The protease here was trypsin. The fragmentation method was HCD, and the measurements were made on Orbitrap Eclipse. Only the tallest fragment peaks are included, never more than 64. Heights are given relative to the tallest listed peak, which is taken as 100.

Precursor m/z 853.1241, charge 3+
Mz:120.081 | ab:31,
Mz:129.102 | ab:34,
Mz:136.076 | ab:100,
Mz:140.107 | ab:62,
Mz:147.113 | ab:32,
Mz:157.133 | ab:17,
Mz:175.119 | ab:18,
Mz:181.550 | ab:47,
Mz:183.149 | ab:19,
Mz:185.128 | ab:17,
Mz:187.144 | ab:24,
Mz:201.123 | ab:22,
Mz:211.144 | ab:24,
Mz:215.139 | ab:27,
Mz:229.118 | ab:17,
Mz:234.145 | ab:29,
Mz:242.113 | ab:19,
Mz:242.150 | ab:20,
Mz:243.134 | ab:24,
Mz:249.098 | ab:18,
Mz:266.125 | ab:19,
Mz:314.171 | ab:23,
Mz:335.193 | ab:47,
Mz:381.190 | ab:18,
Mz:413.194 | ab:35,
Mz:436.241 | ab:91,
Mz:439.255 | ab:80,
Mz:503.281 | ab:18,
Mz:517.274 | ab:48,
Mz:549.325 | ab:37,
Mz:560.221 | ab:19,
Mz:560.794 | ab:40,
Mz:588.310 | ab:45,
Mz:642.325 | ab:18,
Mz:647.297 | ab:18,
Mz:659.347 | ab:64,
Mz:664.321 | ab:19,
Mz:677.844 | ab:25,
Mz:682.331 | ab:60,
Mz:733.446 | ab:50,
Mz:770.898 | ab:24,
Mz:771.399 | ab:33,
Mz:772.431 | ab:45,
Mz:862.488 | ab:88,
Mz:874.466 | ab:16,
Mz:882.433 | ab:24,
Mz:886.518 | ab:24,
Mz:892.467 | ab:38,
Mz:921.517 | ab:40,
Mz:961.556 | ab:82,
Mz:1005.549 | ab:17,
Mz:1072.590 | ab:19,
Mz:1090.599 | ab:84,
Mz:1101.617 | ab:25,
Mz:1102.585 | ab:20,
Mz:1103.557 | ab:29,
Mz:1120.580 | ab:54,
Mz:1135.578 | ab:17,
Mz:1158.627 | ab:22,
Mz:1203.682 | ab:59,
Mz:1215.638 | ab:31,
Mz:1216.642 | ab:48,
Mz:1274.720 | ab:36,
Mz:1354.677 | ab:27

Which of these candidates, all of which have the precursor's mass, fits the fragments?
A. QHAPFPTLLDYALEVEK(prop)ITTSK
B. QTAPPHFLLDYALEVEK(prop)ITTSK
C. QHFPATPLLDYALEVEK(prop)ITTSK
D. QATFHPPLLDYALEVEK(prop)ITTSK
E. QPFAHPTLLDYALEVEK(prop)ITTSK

C

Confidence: 0.90
Assigned peaks:
m/z 120.081: imm. F
m/z 129.102: y1-H2O
m/z 136.076: imm. Y
m/z 147.113: y1
m/z 157.133: internal AL-CO
m/z 183.149: internal PL-CO
m/z 185.128: internal AL
m/z 187.144: internal IT-CO
m/z 201.123: internal LD-CO
m/z 211.144: internal PL
m/z 215.139: internal IT
m/z 229.118: internal LD
m/z 234.145: y2
m/z 243.134: internal LE
m/z 249.098: b2-NH3
m/z 266.125: b2
m/z 314.171: internal EK(prop)
m/z 335.193: y3
m/z 381.190: b7-H2O++
m/z 413.194: b3
m/z 436.241: y4
m/z 439.255: internal PLLD
m/z 503.281: b9++
m/z 549.325: y5
m/z 560.794: b10++
m/z 642.325: b11++
m/z 664.321: b6-H2O
m/z 677.844: b12++
m/z 682.331: b6
m/z 733.446: y6
m/z 862.488: y7
m/z 892.467: b8
m/z 961.556: y8
m/z 1005.549: b9
m/z 1072.590: y9-H2O
m/z 1090.599: y9
m/z 1103.557: b10-NH3
m/z 1120.580: b10
m/z 1203.682: y10
m/z 1274.720: y11
m/z 1354.677: b12